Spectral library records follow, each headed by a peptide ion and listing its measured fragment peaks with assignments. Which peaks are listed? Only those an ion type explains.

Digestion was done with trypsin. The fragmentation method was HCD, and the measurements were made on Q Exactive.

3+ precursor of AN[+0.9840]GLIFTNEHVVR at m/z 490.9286
102.056 (5.81) imm. E
110.072 (9.38) imm. H
120.081 (100.00) imm. F
158.093 (6.45) y1-NH3
175.119 (59.06) y1
187.071 (15.19) b2
216.098 (5.32) a3
244.092 (10.37) b3
274.187 (15.55) y2
284.195 (5.26) internal GLI
286.139 (28.93) internal N[+0.9840]GL
329.182 (27.32) a4
339.165 (7.08) b4-H2O
357.175 (7.44) b4
373.256 (14.14) y3
377.203 (14.64) y6(2+)
418.718 (5.51) y7-H2O(2+)
419.219 (5.77) y7-H2O(2+) iso1
427.727 (31.73) y7(2+)
501.261 (76.78) y8(2+)
510.316 (24.07) y4
549.290 (5.74) y9-NH3(2+)
557.803 (41.02) y9(2+)
639.358 (10.64) y5
753.398 (25.97) y6
854.447 (46.36) y7
1001.514 (45.98) y8
ID confidence: secure

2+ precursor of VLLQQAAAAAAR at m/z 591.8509
84.045 (9.86) imm. Q-NH3
86.097 (100.00) imm. L/I
101.071 (18.18) imm. Q
175.119 (14.11) y1
185.165 (57.57) a2
213.160 (91.55) b2
246.156 (8.95) y2
317.193 (11.18) y3
326.243 (15.78) b3
355.233 (7.35) internal LLQ
370.208 (7.67) internal LQQ
388.229 (19.12) y4
420.723 (15.88) y9-NH3(2+)
429.233 (10.65) y9(2+)
454.304 (6.22) b4
459.269 (26.15) y5
477.262 (9.99) y10-NH3(2+)
485.776 (10.72) y10(2+)
530.304 (49.17) y6
601.341 (79.05) y7
712.372 (10.10) y8-NH3
729.399 (98.63) y8
840.435 (14.79) y9-NH3
857.457 (55.91) y9
970.539 (38.43) y10
ID confidence: secure